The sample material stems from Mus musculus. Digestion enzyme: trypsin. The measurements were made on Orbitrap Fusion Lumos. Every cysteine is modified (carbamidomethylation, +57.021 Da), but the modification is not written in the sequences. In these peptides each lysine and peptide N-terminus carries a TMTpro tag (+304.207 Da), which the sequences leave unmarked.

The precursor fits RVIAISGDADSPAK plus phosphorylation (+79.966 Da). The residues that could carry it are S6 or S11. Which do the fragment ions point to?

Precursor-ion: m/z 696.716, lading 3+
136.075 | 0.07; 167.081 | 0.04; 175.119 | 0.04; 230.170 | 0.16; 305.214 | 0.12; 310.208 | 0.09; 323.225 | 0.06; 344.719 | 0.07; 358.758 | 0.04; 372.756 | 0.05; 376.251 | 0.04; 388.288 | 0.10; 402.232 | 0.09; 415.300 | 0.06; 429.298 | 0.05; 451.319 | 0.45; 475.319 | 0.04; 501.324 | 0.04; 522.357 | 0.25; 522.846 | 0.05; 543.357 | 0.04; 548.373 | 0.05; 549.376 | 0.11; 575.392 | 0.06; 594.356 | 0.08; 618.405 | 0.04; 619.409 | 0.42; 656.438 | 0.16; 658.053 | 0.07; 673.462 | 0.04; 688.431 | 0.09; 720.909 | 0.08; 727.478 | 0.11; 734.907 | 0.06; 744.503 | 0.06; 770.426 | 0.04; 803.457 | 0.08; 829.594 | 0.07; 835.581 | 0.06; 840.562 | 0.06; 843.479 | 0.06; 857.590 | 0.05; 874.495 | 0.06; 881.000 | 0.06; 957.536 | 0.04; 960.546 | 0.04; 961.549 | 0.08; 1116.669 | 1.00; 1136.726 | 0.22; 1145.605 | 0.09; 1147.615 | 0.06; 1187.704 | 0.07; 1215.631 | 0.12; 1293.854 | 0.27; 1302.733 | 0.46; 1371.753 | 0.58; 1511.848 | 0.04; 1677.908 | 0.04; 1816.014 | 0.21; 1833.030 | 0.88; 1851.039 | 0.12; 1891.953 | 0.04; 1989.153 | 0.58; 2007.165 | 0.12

S11 fits b(9) 2+ at 594.356, b(8) at 1116.669 and b(10) at 1302.733; the alternative, S6, fails to. The site is S11, and the peptide is written RVIAISGDADS[Phospho]PAK.

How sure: firm
Fragment annotation: 305.214 (intact tag), 310.208 (y(3) 2+), 344.719 (y(4)-H3PO4 2+), 372.756 (b(4) 2+), 402.232 (y(5)-H3PO4 2+), 429.298 (b(5) 2+), 451.319 (y(1)), 501.324 (b(7) 2+), 522.357 (y(2)), 543.357 (b(2)-NH3), 594.356 (b(9) 2+), 619.409 (y(3)), 656.438 (b(3)-NH3), 673.462 (b(3)), 688.431 (y(4)-H3PO4), 727.478 (b(4)-NH3), 734.907 (b(12)-H3PO4 2+), 744.503 (b(4)), 770.426 (b(13)-H3PO4 2+), 803.457 (y(5)-H3PO4), 829.594 (a(5)), 840.562 (b(5)-NH3), 857.590 (b(5)), 874.495 (y(6)-H3PO4), 1116.669 (b(8)), 1187.704 (b(9)), 1302.733 (b(10)), 1371.753 (b(11)-H3PO4)